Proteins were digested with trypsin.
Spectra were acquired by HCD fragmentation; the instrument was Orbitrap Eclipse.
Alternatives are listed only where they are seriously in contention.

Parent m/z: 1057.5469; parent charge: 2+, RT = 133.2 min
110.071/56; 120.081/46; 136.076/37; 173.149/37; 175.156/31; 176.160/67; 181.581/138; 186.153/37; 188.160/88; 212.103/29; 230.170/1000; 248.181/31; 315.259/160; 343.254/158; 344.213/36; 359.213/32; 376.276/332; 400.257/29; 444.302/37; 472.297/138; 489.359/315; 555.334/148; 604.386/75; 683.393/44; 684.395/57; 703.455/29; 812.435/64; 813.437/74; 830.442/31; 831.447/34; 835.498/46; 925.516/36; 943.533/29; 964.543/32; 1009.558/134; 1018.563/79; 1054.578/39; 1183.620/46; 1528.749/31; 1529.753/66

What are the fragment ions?
376.276 is y1 | 489.359 is y2 | 604.386 is y3 | 703.455 is y4 | 343.254 is b1 | 472.297 is b2 | 555.334 is b3-H3PO4 | 683.393 is b4-H3PO4 | 812.435 is b5-H3PO4 | 925.516 is b6-H3PO4 | 315.259 is a1 | 444.302 is a2 | 230.170 is cleaved tag

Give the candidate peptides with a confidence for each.
- (tmt)-IET(ph)QELQEMVDIK(tmt) | 0.99